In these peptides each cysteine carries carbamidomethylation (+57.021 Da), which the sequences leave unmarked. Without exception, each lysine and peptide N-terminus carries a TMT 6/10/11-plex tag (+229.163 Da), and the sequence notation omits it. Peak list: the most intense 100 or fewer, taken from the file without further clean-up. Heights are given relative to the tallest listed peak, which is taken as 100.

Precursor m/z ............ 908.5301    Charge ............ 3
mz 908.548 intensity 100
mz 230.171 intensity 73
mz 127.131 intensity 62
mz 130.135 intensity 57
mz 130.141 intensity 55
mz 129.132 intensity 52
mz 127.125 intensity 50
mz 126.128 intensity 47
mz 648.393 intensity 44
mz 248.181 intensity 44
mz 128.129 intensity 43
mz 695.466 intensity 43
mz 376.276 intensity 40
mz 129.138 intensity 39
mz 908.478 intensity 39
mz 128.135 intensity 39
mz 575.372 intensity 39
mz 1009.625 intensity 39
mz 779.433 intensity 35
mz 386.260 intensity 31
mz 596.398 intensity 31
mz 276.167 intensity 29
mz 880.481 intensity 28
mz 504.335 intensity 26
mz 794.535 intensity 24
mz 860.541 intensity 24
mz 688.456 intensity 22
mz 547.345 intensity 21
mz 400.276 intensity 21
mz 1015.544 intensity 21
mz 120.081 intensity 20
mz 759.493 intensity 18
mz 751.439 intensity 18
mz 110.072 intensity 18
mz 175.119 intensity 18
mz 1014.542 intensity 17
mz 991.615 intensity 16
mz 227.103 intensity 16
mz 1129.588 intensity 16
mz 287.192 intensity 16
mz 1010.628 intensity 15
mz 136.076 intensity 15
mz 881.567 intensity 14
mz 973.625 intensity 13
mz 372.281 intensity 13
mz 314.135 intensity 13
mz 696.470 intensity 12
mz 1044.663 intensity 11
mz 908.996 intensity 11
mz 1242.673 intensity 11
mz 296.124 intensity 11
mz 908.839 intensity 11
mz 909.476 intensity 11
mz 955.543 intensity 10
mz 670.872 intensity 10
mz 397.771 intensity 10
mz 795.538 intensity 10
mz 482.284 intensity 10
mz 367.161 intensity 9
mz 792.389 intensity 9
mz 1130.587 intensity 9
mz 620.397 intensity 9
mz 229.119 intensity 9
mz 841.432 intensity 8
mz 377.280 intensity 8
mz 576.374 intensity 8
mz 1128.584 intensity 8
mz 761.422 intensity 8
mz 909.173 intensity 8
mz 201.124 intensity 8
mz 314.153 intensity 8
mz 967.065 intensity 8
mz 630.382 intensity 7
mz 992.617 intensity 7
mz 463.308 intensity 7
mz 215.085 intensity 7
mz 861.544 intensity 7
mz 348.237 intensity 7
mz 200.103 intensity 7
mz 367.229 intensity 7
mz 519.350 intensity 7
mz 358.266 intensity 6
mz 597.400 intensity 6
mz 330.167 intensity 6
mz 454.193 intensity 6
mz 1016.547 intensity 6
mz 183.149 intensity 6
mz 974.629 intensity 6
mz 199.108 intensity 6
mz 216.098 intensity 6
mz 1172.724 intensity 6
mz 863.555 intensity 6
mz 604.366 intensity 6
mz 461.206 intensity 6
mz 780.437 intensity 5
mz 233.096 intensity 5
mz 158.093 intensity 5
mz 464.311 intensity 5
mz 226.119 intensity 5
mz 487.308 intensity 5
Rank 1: GVPIVVSQPESASAQALTAIAQK (confident, 99%)
Modifications: only the fixed ones | Calculated monoisotopic mass: 2722.5635 Da | Mass error: +1.8 ppm | Explained intensity: 55% | Cleavages seen: 16 of 22 | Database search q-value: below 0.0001 | Source protein: Iron-sulfur cluster carrier protein (Synpcc7942_1105, Q31P84) | Position in protein: 321-343 | Measured neutral mass: 2722.568 Da | Order not fixed by the main ion series: P3-I4, P9-A14
Peak labels: 126.128 = reporter ion | 127.125 = reporter ion | 127.131 = reporter ion | 128.129 = reporter ion | 128.135 = reporter ion | 129.132 = reporter ion | 129.138 = reporter ion | 130.135 = reporter ion | 130.141 = reporter ion | 230.171 = intact tag | 287.192 = b1 | 296.124 = internal PES-H2O | 314.135 = internal PES | 358.266 = a2 | 376.276 = y1 | 377.280 = y1 M+1 | 386.260 = b2 | 504.335 = y2 | 575.372 = y3 | 576.374 = y3 M+1 | 596.398 = b4 | 597.400 = b4 M+1 | 688.456 = y4 | 695.466 = b5 | 696.470 = b5 M+1 | 759.493 = y5 | 794.535 = b6 | 795.538 = b6 M+1 | 860.541 = y6 | 861.544 = y6 M+1 | 863.555 = b7-H2O | 881.567 = b7 | 973.625 = y7 | 974.629 = y7 M+1 | 991.615 = b8-H2O | 992.617 = b8-H2O M+1 | 1009.625 = b8 | 1010.628 = b8 M+1 | 1044.663 = y8 | 1172.724 = y9

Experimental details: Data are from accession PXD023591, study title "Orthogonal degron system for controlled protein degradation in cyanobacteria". The material is from Synechococcus elongatus PCC 7942 = FACHB-805. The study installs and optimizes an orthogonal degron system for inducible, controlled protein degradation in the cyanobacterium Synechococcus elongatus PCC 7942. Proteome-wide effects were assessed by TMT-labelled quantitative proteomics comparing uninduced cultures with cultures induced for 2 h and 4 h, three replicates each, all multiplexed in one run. Acetone precipitation, TFE-assisted reduction/alkylation, trypsin/LysC digestion, C18 StageTip cleanup, TMT labelling and pooling; nanoLC C18 125-min gradient on Q Exactive HF-X, top-15 HCD DDA. Conditions of this sample: strain: PCC 7942; method: TMT labelling, nanoLC-MS/MS Q Exactive HF-X, HCD DDA; mixed conditions: uninduced, 2 h induced, 4 h induced degron system (3 replicates each). The proteins had been digested by trypsin.